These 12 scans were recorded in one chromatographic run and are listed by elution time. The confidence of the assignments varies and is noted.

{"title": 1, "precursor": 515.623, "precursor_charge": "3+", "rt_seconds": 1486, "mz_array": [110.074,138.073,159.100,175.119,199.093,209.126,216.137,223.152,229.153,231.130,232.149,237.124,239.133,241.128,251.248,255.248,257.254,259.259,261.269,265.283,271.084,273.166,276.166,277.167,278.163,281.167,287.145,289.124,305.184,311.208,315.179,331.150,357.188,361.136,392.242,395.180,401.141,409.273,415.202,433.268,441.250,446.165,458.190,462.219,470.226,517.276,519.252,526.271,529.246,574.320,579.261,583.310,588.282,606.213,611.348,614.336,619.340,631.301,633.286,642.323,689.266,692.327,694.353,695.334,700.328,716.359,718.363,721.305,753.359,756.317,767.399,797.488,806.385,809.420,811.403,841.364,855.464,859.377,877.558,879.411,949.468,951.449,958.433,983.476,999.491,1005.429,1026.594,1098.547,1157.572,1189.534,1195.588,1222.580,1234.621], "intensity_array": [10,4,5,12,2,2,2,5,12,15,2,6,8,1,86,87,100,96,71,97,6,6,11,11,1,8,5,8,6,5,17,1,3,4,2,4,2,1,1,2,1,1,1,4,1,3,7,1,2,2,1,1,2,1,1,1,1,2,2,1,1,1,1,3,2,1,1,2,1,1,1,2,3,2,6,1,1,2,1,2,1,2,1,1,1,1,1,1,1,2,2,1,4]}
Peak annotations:
- 175.119: y1
- 276.166: y2
- 519.252: y4
- 392.242: b1
- 721.305: y6
- 1026.594: b4
Sequence: [+304.2071]-SK[+304.2071]SDQDTR
Estimated probability: 55%
Other contenders: another sequence or form - 45%
Measured neutral mass: 1543.847 Da

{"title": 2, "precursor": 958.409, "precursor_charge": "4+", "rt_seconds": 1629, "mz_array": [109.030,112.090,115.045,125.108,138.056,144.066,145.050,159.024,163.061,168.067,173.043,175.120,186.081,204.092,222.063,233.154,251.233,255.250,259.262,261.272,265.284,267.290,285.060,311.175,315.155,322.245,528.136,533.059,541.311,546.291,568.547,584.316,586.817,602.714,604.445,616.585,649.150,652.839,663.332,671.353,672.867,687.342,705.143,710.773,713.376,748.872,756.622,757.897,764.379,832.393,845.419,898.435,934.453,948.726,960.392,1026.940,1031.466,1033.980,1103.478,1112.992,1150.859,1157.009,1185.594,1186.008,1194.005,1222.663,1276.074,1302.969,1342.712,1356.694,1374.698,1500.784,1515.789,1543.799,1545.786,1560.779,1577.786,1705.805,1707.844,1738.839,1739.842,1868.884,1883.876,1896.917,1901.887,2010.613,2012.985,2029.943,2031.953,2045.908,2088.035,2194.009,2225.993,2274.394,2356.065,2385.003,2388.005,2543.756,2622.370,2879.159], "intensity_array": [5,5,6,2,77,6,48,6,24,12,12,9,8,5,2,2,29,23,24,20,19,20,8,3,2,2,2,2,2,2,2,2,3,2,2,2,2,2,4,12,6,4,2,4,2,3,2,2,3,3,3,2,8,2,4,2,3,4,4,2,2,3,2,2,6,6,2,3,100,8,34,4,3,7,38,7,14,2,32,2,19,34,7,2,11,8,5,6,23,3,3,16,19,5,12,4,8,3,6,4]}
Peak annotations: none
Sequence: not identified
Measured neutral mass: 3829.607 Da

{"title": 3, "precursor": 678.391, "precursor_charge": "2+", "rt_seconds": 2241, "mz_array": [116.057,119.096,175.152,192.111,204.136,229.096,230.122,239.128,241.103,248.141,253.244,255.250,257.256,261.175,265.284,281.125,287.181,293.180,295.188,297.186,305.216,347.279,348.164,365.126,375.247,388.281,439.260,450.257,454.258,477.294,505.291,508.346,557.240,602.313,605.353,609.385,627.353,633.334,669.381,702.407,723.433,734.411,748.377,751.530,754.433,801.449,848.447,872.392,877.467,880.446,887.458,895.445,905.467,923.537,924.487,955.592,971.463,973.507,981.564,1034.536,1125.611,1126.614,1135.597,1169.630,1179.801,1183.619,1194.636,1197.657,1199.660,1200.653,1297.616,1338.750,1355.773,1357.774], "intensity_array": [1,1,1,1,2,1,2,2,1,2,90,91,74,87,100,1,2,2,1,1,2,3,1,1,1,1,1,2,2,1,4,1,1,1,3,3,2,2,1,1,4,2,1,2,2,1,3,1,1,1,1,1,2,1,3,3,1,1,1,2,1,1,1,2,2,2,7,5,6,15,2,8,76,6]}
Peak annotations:
- 1355.773: prec
- 723.433: y4
- 505.291: b2
- 609.385: y3
- 848.447: b5
- 605.353: a3
- 905.467: b6
- 305.216: cleaved tag
- 477.294: a2
- 877.467: a6
- 669.381: prec-H2O(2+)
- 887.458: b6-H2O
- 508.346: y2
Sequence: [+304.2071]-AEQNTGK[+304.2071]
Estimated probability: 70%
Other contenders: another sequence or form - 30%
Measured neutral mass: 1354.767 Da

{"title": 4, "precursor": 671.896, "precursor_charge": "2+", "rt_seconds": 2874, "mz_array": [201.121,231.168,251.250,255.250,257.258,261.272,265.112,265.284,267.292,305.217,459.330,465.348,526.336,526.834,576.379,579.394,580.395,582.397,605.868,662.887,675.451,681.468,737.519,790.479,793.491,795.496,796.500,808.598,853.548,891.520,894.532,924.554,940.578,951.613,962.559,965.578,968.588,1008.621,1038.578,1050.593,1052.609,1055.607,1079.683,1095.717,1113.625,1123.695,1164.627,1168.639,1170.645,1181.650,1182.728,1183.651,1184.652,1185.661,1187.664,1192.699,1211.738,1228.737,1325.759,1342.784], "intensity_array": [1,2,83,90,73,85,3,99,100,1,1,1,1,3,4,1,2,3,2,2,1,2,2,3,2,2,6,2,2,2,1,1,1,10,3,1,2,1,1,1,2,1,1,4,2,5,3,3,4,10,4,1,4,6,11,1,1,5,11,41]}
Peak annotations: none
Sequence: unidentified
Measured neutral mass: 1341.777 Da

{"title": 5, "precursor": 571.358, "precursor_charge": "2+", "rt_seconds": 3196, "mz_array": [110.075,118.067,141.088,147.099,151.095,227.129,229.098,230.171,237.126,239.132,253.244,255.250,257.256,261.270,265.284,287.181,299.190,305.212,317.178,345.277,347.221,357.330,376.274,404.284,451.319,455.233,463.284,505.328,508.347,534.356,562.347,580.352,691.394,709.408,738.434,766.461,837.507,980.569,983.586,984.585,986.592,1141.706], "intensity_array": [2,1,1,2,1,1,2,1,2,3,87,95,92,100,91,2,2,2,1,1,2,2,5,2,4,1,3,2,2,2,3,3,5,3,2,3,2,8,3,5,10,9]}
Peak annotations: none
Sequence: none found
Measured neutral mass: 1140.701 Da

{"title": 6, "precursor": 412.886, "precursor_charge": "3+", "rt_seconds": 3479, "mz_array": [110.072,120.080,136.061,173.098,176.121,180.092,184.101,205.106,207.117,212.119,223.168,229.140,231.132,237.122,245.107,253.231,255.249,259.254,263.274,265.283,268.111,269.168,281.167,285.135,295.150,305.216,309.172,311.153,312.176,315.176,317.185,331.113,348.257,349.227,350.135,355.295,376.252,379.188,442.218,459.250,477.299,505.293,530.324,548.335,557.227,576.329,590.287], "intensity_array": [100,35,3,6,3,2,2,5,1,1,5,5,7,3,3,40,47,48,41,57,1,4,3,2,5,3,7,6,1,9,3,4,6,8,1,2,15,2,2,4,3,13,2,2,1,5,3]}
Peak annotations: none
Sequence: unassigned
Measured neutral mass: 1235.636 Da

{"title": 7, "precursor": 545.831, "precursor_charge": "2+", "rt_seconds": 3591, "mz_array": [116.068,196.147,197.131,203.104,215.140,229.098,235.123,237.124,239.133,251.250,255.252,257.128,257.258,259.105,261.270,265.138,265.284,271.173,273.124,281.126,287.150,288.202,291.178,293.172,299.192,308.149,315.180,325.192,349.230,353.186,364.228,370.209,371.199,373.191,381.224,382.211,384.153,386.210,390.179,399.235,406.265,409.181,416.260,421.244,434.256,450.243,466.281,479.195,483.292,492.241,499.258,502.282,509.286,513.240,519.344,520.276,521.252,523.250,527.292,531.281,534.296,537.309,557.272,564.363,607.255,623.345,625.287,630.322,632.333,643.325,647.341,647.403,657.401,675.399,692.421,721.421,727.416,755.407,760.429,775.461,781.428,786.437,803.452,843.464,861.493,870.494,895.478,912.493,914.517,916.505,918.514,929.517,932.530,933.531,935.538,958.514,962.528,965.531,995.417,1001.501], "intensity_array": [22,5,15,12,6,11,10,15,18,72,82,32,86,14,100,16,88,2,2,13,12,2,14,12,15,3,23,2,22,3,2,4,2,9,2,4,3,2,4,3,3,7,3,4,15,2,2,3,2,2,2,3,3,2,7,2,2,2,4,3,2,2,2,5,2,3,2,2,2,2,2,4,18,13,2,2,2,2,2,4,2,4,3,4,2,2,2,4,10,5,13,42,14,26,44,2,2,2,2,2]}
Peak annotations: none
Sequence: no confident match
Measured neutral mass: 1089.647 Da

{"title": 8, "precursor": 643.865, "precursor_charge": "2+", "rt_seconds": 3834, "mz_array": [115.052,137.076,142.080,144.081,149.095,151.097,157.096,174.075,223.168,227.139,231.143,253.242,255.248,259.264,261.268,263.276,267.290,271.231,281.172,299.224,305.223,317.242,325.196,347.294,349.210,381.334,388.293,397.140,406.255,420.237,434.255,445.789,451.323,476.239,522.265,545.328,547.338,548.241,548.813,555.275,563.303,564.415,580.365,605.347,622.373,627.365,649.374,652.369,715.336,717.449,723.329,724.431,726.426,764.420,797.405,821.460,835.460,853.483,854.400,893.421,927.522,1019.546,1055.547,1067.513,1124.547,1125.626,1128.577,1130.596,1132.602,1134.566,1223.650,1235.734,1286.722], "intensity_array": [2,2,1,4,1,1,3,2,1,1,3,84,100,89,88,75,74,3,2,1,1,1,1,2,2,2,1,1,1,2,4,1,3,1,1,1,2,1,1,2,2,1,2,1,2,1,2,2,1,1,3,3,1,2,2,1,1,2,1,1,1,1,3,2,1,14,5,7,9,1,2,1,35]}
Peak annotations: none
Sequence: unassigned
Measured neutral mass: 1285.715 Da

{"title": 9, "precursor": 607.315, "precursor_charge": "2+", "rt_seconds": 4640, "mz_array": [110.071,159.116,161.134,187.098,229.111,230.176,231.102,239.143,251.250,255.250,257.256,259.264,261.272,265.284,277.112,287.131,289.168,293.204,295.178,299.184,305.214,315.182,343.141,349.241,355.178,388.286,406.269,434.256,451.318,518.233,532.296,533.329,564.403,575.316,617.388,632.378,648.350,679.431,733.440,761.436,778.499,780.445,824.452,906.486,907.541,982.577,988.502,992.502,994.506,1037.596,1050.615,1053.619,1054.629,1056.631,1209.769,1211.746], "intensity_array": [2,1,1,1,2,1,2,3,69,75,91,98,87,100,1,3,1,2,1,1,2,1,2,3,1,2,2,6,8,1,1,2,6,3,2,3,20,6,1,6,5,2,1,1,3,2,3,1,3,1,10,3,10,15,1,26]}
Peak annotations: none
Sequence: no reliable match
Measured neutral mass: 1212.615 Da

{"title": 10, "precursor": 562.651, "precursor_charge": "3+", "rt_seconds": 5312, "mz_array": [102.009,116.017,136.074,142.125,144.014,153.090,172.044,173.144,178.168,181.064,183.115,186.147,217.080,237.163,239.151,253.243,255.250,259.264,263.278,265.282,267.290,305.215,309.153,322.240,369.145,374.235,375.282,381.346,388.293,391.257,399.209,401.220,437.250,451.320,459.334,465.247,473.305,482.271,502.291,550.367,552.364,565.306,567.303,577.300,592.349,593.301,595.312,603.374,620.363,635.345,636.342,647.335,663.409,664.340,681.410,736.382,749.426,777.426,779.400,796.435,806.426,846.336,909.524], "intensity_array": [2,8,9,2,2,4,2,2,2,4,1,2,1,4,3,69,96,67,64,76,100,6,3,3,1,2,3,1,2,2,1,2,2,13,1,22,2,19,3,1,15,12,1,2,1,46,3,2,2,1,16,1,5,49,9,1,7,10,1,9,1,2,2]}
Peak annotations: none
Sequence: unassigned
Measured neutral mass: 1684.931 Da

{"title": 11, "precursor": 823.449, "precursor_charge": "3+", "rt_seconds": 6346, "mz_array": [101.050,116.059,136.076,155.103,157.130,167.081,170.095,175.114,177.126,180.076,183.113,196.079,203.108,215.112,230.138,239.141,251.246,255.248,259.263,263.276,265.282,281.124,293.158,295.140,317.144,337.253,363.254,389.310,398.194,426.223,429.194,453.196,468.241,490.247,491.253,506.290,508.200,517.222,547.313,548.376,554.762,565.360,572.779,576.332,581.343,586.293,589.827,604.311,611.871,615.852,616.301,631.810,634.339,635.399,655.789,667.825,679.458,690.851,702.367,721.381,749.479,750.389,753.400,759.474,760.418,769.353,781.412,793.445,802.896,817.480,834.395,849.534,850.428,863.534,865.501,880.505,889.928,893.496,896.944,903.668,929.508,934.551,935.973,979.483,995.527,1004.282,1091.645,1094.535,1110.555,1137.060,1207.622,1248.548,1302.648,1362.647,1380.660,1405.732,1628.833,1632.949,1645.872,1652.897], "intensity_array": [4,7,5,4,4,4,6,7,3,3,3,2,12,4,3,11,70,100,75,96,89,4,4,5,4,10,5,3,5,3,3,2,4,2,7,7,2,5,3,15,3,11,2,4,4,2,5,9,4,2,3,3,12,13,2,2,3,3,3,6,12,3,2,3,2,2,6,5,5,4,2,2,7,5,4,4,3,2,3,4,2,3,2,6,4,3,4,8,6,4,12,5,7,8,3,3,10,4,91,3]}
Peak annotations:
- 548.376: y2
- 635.399: y3
- 1207.622: b8
- 1094.535: b7
- 750.389: b4
- 849.534: y5
Sequence: [+304.2071]-TNTETENLPVESTLSPK[+304.2071]
Estimated probability: 45%
Other contenders: another sequence or form - 55%
Measured neutral mass: 2467.325 Da

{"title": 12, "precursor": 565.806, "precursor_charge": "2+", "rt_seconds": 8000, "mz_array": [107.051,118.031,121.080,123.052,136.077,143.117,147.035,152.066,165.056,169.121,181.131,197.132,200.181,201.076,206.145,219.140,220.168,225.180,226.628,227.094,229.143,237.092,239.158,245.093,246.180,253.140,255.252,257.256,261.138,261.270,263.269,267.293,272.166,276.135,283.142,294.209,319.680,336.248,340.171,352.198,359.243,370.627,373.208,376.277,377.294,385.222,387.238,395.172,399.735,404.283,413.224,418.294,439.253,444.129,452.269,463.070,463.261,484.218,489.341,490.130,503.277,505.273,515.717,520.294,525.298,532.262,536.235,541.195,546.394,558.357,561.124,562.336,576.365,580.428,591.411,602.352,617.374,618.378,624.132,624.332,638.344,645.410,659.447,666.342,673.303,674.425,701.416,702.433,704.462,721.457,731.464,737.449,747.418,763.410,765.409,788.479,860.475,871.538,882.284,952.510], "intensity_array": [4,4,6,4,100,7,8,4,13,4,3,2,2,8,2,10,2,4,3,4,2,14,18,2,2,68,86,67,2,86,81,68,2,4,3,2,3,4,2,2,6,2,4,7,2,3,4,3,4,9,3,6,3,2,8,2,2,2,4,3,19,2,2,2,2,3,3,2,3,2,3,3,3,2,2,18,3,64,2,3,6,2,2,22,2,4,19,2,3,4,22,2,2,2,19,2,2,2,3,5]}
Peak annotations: none
Sequence: no peptide assigned
Measured neutral mass: 1129.597 Da

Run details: The sample analysed here came from Cricetulus griseus. Conditions of this sample: run type: fraction series; strain: CHO-K1 GS; material: cells; extract: tryptic peptides, high pH reversed-phase fraction; fraction: fraction 2. Digestion of the proteins employed trypsin. Spectra were acquired on timsTOF Pro.